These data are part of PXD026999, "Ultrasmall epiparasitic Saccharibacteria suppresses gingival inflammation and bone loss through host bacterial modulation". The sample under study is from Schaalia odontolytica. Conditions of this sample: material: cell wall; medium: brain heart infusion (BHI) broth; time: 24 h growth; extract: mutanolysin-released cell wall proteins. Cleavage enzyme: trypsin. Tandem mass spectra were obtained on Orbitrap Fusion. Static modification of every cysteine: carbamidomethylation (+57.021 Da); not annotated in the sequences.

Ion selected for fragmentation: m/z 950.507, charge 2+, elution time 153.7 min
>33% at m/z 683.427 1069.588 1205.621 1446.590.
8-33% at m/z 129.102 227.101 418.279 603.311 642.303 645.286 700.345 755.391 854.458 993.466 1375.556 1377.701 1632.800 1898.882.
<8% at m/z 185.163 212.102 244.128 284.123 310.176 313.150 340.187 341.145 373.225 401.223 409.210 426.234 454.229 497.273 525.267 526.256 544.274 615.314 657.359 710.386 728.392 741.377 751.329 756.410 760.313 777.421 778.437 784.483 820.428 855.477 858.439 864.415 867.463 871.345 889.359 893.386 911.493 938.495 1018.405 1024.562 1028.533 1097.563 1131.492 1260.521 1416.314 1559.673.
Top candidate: AAAEEGLLVGISSGAALAGTAA - uncertain, 60%
Peak labels: 244.128 is y3-H2O, 642.303 is b7, 755.391 is b8, 854.458 is b9, 1024.562 is b11, 1028.533 is y13-H2O